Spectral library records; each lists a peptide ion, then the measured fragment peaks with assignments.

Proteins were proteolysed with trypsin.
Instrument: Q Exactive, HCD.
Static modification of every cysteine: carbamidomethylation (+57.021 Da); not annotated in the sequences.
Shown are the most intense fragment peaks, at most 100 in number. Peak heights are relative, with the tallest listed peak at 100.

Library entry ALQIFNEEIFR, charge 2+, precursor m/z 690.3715
<pre>
'101.071','100' <imm(Q)>
'102.055','5' <imm(E)>
'103.055','2'
'106.052','4'
'110.072','15'
'112.087','3' <imm(R-NH3)>
'115.087','4'
'118.617','3'
'120.081','88' <imm(F)>
'129.066','7'
'129.102','11'
'130.086','5'
'131.118','3'
'136.076','15'
'143.118','5'
'147.113','8'
'157.133','76' <a2>
'158.092','4' <y1-NH3>
'159.076','2'
'169.134','4'
'171.113','3'
'173.129','3'
'175.119','26' <y1>
'177.102','5'
'183.113','3'
'183.149','4'
'185.128','50' <b2>
'187.108','10'
'196.144','10'
'197.128','14'
'199.180','3'
'201.123','4'
'202.155','5'
'205.097','10'
'211.144','4'
'214.155','23' <int(LQ-CO)>
'215.103','5'
'215.139','3'
'217.097','3'
'224.139','5'
'225.123','4'
'233.165','2' <int(IF-CO)>
'235.119','6'
'242.150','22' <int(LQ)>
'244.093','5' <int(NE)>
'246.127','2'
'248.139','3'
'260.197','3'
'261.159','3' <int(IF)>
'262.118','6' <int(FN)>
'270.145','4'
'280.165','2'
'285.191','4' <a3>
'286.139','2'
'305.160','4' <y2-NH3>
'313.187','62' <b3>
'320.124','35'
'322.187','14' <y2>
'334.139','3'
'371.175','9'
'373.135','3' <int(NEE)>
'390.209','4'
'391.160','3' <int(FNE)>
'391.196','5'
'393.250','3'
'420.227','9'
'426.271','5' <b4>
'432.256','3'
'435.271','14' <y3>
'484.259','4'
'503.293','6'
'510.272','5'
'520.203','3' <int(FNEE)>
'558.799','9'
'564.314','14' <y4>
'589.304','15' <y9-H2O^2>
'616.378','3'
'630.364','31'
'640.353','3'
'693.356','13' <y5>
'753.436','4'
'777.432','13'
'790.373','5' <y6-NH3>
'807.398','33' <y6>
'818.366','2'
'848.469','10'
'882.480','4'
'937.447','4' <y7-NH3>
'954.467','99' <y7>
'963.497','17'
'965.435','2'
'996.621','2'
'1019.536','2'
'1062.566','3'
'1067.552','59' <y8>
'1116.588','4'
'1177.597','3' <y9-H2O>
'1178.586','12' <y9-NH3>
'1195.610','16' <y9>
'1234.614','4'
</pre>
How sure: 0.99

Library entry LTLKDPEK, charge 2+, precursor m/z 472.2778
<pre>
'70.066','10' <imm(P)>
'72.081','4'
'74.061','3' <imm(T)>
'84.045','3' <imm(E-H2O)>
'84.081','24' <imm(K-NH3)>
'86.097','100' <imm(L/I)>
'92.139','1'
'101.072','2'
'101.108','2' <imm(K)>
'102.055','4' <imm(E)>
'110.072','6'
'125.107','4'
'129.102','46' <y1-H2O>
'130.086','18' <y1-NH3>
'136.076','2'
'142.123','9'
'143.118','22'
'147.113','32' <y1>
'152.107','5'
'169.134','4'
'171.113','4'
'175.119','1'
'186.124','1'
'187.108','1'
'187.144','34' <a2>
'197.128','7' <b2-H2O>
'199.108','9' <int(PE-CO)>
'204.134','8'
'213.087','1' <int(DP)>
'215.139','17' <b2>
'226.118','3'
'227.102','14' <int(PE)>
'240.134','3'
'242.186','7' <int(LK)>
'244.129','4' <int(KD)>
'245.113','2'
'258.145','5' <y2-H2O>
'272.124','1'
'276.155','6' <y2>
'286.139','1'
'308.668','1' <y5^2>
'310.212','4' <b3-H2O>
'319.161','3'
'337.187','2'
'342.129','2' <int(DPE)>
'343.235','1' <int(TLK)>
'352.161','2'
'355.197','3' <y3-H2O>
'357.213','6' <int(LKD)>
'365.210','4' <y6^2>
'373.208','59' <y3>
'406.727','1' <y7-H2O^2>
'415.734','10' <y7^2>
'420.726','2'
'430.193','1'
'456.317','2' <b4>
'458.261','9' <int(TLKD)>
'463.271','2' <parent-H2O^2>
'468.245','2'
'470.224','3' <y4-H2O>
'484.237','1'
'488.235','9' <y4>
'515.735','1'
'553.334','6' <b5-H2O>
'571.345','20' <b5>
'591.285','1'
'616.330','11' <y5>
'684.353','1'
'711.401','1' <y6-H2O>
'729.414','17' <y6>
'797.441','2' <b7>
'812.448','1' <y7-H2O>
'830.461','10' <y7>
'840.442','2'
</pre>
How sure: 0.99